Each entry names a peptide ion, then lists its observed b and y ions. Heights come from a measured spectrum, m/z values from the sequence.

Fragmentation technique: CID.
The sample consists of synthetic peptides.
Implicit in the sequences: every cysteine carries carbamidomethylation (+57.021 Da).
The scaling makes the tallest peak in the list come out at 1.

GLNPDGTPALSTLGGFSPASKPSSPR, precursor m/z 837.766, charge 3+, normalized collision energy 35
272.148:0.01 = y5^2
272.172:0.01 = y2
285.156:0.80 = b3
336.195:0.01 = y6^2
359.204:0.01 = y3
382.208:0.06 = b4
415.230:0.01 = y8^2
446.236:0.01 = y4
463.756:0.09 = y9^2
497.235:0.19 = b5
507.272:0.09 = y10^2
543.289:0.15 = y5
554.257:0.09 = b6
580.807:0.02 = y11^2
609.317:0.16 = y12^2
655.305:0.53 = b7
752.357:0.06 = b8
758.416:0.08 = y7
788.410:0.40 = y16^2
829.453:0.04 = y8
844.952:0.16 = y17^2
926.505:0.11 = y9
936.479:0.05 = b10
979.521:1.00 = y20^2
985.005:0.02 = b21^2
1013.537:0.09 = y10
1023.511:0.02 = b11
1033.531:0.01 = b22^2
1120.563:0.01 = b24^2
1124.558:0.09 = b12
1160.606:0.01 = y11
1169.090:0.02 = b25^2
1217.627:0.03 = y12
1237.642:0.01 = b13
1274.649:0.04 = y13
1294.664:0.01 = b14
1351.685:0.01 = b15
1387.733:0.01 = y14
1488.781:0.01 = y15
1498.754:0.01 = b16
1575.812:0.01 = y16
1585.786:0.01 = b17
1840.908:0.01 = b20
1856.986:0.01 = y19

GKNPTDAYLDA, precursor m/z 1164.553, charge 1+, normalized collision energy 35
397.219:0.01 = b4
481.229:0.01 = y4
498.267:0.02 = b5
552.266:0.01 = y5
613.294:0.33 = b6
667.293:0.04 = y6
684.331:0.14 = b7
768.341:0.01 = y7
847.394:0.39 = b8
865.394:0.41 = y8
960.479:0.58 = b9
979.437:0.11 = y9
1075.505:1.00 = b10
1107.532:0.01 = y10

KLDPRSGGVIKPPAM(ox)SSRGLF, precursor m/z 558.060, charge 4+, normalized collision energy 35
166.086:0.01 = y1
179.110:0.01 = b3^2
233.138:0.01 = b6^3
242.186:0.02 = b2
252.145:0.01 = b7^3
271.152:0.01 = b8^3
279.170:0.01 = y2
304.175:0.01 = b9^3
305.687:0.01 = b5^2
341.870:0.01 = b10^3
349.203:0.01 = b6^2
357.213:1.00 = b3
377.714:0.01 = b7^2
384.568:0.01 = b11^3
406.225:0.01 = b8^2
407.200:0.01 = y7^2
416.919:0.01 = b12^3
442.718:0.01 = y8^2
449.270:0.01 = b13^3
472.949:0.01 = b14^3
473.599:0.01 = y13^3
491.245:0.01 = y9^2
492.293:0.02 = y4
511.613:0.01 = y15^3
512.301:0.02 = b10^2
539.771:0.28 = y10^2
540.624:0.06 = y16^3
550.971:0.01 = b16^3
576.348:0.03 = b11^2
579.325:0.01 = y5
579.982:0.01 = b17^3
592.658:0.01 = y17^3
603.819:0.50 = y11^2
610.367:0.01 = b5
632.016:0.01 = b18^3
660.361:0.01 = y12^2
663.351:0.15 = y19^3
666.357:0.01 = y6
673.401:0.01 = b13^2
688.718:0.06 = b20^3
697.399:0.01 = b6
701.046:0.59 = y20^3
708.920:0.01 = b14^2
738.406:0.01 = y14^2
754.421:0.04 = b7
766.916:0.02 = y15^2
782.437:0.01 = b15^2
810.432:0.03 = y16^2
811.442:0.01 = b8
813.392:0.02 = y7
869.469:0.01 = b17^2
884.429:0.01 = y8
888.483:0.01 = y17^2
910.510:0.01 = b9
937.009:0.01 = y18^2
981.482:0.01 = y9
994.523:0.01 = y19^2
1023.595:0.01 = b10
1078.535:0.03 = y10